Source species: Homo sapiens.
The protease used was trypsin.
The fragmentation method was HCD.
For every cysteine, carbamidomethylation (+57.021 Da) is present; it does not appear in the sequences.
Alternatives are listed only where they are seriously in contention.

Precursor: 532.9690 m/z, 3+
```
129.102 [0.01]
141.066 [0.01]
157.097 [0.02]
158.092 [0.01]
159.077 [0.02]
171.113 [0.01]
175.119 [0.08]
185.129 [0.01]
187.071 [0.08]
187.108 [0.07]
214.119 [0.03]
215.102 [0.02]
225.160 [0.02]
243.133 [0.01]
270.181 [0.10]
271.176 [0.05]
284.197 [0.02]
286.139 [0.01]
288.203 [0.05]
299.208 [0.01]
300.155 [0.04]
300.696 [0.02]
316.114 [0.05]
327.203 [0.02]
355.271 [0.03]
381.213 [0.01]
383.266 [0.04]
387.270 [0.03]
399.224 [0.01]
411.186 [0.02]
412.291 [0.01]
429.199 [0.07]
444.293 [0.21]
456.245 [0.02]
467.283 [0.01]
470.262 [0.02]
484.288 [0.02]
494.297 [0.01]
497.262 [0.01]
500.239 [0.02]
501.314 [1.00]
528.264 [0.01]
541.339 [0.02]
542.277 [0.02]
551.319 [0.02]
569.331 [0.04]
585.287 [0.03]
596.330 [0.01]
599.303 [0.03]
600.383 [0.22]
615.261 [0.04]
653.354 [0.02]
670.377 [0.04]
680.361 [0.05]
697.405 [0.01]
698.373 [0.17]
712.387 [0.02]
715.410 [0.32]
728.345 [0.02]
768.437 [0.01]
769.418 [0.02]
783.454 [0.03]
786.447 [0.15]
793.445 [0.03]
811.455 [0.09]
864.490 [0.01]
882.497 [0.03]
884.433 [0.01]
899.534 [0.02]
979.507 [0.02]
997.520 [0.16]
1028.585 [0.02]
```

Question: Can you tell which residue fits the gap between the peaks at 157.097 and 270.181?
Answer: A difference of 113.084 is observed; it matches leucine or isoleucine (L/I), residue mass 113.084.

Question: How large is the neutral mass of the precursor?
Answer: (m/z − 1.00728) × 3 = 1595.885 Da.

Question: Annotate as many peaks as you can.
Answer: y1 +R = 175.119 | y2 +L = 288.203 | y3 +V = 387.270 | y4 +G = 444.293 | y5 +G = 501.314 | y6 +V = 600.383 | y6^2 = 300.696 | y7 +D = 715.410 | y8 +A = 786.447 | y9 +L = 899.534 | b2 +VG = 157.097 | b3 +I = 270.181 | b4 +L = 383.266 | b6 +GE = 569.331 | b7 +E = 698.373 | b8 +L = 811.455 | b9 +A = 882.497 | b10 +D = 997.520 | y1-NH3 = 158.092 | y2-NH3 = 271.176 | y5-NH3 = 484.288 | y7-H2O = 697.405 | y8-H2O = 768.437 | y8-NH3 = 769.418 | y14-NH3^2 = 712.387 | b6-H2O = 551.319 | b7-H2O = 680.361 | b8-H2O = 793.445 | b9-H2O = 864.490 | b10-H2O = 979.507 | a2 = 129.102 | a4 = 355.271 | a6 = 541.339 | a7 = 670.377 | int GE-CO = 159.077 | int GI = 171.113 | int LA = 185.129 | int GE = 187.071 | int DV-CO = 187.108 | int VGG = 214.119 | int DV = 215.102 | int EL = 243.133 | int GIL = 284.197 | int ADV = 286.139 | int LGE = 300.155 | int GEE = 316.114 | int GGVL = 327.203 | int LADV = 399.224 | int LGEE = 429.199

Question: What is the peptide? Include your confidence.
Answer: VGILGEELADVGGVLR 99%

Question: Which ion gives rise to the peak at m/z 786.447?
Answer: The ion observed at m/z 786.447 is y8. It represents the last 8 residues (ADVGGVLR), charge 1+.